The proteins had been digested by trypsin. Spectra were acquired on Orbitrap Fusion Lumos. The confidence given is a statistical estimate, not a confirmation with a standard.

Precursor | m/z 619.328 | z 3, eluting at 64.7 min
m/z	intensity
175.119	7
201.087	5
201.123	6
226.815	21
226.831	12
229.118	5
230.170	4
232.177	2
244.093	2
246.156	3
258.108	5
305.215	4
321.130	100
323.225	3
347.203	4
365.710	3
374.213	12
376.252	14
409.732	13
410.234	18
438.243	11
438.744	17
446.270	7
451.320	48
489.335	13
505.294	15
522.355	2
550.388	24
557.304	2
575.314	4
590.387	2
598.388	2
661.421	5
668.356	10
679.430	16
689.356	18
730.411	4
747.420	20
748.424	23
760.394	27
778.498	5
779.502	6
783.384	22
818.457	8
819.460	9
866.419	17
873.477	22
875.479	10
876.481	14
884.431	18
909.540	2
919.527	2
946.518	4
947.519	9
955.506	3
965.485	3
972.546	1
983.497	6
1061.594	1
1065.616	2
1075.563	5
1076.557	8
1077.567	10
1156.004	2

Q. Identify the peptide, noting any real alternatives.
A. [TMTpro]-AQ[Deamidated]YDTVLANEVTAR
Confidence in the match: very strong, 99%

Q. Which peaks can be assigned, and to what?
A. 175.119 y1, 246.156 y2, 305.215 cleaved tag, 347.203 y3, 376.252 b1, 446.270 y4, 505.294 b2, 557.304 y5-H2O, 575.314 y5, 668.356 b3, 689.356 y6, 760.394 y7, 783.384 b4, 866.419 b5-H2O, 873.477 y8, 884.431 b5, 955.506 a6, 965.485 b6-H2O, 972.546 y9, 983.497 b6

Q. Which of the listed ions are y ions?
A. y1, y2, y3, y4, y5, y6, y7, y8 and y9.

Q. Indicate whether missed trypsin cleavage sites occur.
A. No missed sites.

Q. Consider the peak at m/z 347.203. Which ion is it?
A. For m/z 347.203, the assignment is y3: the last 3 residues (TAR), charge 1+.

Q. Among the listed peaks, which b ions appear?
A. b1, b2, b3, b4, b5 and b6.